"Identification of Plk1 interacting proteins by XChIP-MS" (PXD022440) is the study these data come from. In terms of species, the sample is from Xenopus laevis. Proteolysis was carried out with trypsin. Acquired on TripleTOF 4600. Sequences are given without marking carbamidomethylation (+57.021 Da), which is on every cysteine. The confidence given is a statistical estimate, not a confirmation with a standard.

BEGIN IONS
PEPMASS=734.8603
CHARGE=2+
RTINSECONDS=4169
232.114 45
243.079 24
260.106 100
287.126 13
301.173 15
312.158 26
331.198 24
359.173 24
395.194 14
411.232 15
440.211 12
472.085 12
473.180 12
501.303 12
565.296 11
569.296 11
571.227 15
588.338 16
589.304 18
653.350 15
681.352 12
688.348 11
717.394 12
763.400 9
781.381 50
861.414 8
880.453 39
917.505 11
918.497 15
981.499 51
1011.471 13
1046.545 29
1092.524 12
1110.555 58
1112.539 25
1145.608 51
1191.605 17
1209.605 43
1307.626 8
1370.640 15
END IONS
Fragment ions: a(2) 232.114 | b(2) 260.106 | y(3)-64 331.198 | b(3) 359.173 | y(3) 395.194 | y(5)-64 501.303 | y(5) 565.296 | y(6)-64 588.338 | y(7) 781.381 | y(8) 880.453 | y(9) 981.499 | y(10)-64 1046.545 | y(10)-18 1092.524 | y(10) 1110.555 | y(11)-64 1145.608 | y(11)-18 1191.605 | y(11) 1209.605
Best candidate: VCVETVESGIM[Oxidation]TK
P(correct): 99%
Runners-up: nothing close
PTMs: oxidation on M11 | Mass error: +7.6 ppm | Bond coverage: 7 of 12 | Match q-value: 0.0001 | Measured neutral mass: 1467.706 Da